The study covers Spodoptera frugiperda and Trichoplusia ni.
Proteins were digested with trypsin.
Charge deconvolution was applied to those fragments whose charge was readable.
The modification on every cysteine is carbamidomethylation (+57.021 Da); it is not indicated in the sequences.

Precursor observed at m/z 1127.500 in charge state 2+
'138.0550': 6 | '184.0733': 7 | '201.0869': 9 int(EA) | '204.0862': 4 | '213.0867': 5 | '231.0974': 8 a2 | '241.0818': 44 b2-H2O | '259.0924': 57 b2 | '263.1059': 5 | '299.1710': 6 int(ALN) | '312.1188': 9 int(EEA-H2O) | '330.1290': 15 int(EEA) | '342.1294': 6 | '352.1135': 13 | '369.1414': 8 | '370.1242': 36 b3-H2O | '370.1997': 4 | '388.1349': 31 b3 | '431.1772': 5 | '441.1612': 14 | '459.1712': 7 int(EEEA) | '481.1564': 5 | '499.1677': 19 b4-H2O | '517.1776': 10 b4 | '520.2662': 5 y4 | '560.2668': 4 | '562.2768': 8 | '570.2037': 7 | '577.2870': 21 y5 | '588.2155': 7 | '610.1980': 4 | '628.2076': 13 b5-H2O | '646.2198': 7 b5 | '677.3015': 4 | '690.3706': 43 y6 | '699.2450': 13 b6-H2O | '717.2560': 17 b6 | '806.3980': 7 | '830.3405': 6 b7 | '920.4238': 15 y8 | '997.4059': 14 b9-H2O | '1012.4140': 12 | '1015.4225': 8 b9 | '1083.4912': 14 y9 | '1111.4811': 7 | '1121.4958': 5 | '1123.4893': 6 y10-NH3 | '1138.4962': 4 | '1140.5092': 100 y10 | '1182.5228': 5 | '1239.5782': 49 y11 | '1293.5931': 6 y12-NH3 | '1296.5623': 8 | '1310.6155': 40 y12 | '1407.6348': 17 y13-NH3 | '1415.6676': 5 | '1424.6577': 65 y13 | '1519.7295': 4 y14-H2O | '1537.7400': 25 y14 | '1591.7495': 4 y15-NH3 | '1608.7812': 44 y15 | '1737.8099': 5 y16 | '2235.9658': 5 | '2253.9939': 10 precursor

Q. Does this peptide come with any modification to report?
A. No.

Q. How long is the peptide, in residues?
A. 20 amino acid residues.

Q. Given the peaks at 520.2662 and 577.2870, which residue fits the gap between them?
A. For a gap of 57.0208, the match is glycine (G), with residue mass 57.0215.

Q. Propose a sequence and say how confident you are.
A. EEEEEALNAVGYDDIGGCRK [confident, 99%]

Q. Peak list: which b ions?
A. b2, b3, b4, b5, b6, b7 and b9.